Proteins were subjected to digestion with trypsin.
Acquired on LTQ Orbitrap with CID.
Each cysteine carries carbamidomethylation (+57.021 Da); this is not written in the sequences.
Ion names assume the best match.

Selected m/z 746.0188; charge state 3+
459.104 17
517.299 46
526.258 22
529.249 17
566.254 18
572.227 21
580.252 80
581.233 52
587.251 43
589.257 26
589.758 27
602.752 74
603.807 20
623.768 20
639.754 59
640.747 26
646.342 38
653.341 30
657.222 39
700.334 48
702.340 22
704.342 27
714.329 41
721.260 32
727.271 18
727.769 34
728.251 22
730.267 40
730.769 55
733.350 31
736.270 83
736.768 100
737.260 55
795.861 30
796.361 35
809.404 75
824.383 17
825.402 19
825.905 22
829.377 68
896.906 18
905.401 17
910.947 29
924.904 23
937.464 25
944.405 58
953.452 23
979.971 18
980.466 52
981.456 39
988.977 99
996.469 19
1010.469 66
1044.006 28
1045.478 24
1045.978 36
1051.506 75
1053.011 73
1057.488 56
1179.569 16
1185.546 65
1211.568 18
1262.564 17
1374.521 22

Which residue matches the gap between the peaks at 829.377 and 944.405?
Spacing 115.028 -> aspartate (D), residue mass 115.027.

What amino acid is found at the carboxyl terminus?
K, that is, lysine.

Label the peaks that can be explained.
| m/z | ion |
|---|---|
| 517.299 | y4 |
| 646.342 | y5 +E |
| 809.404 | y6 +Y |
| 937.464 | y7 +Q |
| 1051.506 | y8 +N |
| 526.258 | y8^2 |
| 1179.569 | y9 +Q |
| 704.342 | y11^2 +DL |
| 825.402 | y13^2 +LE |
| 988.977 | y16^2 +PTE |
| 587.251 | b5 |
| 700.334 | b6 +L |
| 829.377 | b7 +E |
| 944.405 | b8 +D |
| 1057.488 | b9 +L |
| 1185.546 | b10 +Q |
| 979.971 | y16-H2O^2 |
| 980.466 | y16-NH3^2 |
| 825.905 | y13^2 M+1 |

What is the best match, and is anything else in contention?
VCPTELEDLQNQYEELQK
Reliability: 99%
Next best: none in contention

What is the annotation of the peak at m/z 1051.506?
The peak at m/z 1051.506 is the ion y8, which here means the last 8 residues (NQYEELQK), charge 1+.

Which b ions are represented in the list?
b5, b6, b7, b8, b9 and b10.

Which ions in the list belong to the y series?
y4, y5, y6, y7, y8, y9, y11, y13 and y16.